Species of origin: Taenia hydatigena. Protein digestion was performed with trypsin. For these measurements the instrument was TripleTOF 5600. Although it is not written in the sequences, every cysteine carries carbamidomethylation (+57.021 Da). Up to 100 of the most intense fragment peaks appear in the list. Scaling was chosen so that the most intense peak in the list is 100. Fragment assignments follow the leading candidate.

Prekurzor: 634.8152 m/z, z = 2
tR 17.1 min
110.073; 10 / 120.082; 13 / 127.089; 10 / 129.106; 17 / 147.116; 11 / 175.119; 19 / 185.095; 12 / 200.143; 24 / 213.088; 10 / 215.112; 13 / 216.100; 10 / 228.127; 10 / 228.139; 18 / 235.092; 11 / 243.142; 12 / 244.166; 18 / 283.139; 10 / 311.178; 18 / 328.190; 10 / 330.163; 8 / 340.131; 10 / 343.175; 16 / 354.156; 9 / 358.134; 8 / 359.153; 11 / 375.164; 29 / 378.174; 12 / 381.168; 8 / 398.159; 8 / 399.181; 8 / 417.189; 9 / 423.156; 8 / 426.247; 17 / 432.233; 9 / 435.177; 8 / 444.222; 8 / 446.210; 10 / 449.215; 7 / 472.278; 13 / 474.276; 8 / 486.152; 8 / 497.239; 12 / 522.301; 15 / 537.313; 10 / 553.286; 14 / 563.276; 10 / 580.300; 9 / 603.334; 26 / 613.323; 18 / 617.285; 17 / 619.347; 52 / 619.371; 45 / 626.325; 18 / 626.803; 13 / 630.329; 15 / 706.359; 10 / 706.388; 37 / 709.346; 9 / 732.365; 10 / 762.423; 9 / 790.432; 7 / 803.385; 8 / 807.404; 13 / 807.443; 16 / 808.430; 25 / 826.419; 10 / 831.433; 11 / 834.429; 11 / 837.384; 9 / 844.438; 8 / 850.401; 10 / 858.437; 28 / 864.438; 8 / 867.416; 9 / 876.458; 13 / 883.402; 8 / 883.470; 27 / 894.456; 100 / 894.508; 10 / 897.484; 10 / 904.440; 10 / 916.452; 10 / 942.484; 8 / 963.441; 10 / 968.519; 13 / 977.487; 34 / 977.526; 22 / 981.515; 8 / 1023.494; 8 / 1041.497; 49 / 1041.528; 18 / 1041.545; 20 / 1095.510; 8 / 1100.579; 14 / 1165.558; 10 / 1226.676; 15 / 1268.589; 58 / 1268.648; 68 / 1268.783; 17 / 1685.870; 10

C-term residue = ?
Arginine (R).

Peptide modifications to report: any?
Affirmative: oxidation on M3.

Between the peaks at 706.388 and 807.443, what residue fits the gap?
Measured gap 101.055 versus residue mass 101.048: a match to threonine (T).

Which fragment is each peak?
175.119 y1 +R, 522.301 y4 +SFI, 619.347 y5 +P, 706.388 y6 +S, 807.443 y7 +T, 894.456 y8 +S, 1041.497 y9 +M[Oxidation], 375.164 b3 +NLM[Oxidation], 876.458 y8-H2O, 1023.494 y9-H2O, 358.134 b3-NH3, 963.441 b9-H2O, 120.082 imm(F)

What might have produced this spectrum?
NLM[Oxidation]STSPSFIR, probability 99%

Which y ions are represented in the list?
y1, y4, y5, y6, y7, y8 and y9.

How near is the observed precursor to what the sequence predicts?
Theoretical m/z 634.8188; mass error -5.7 ppm.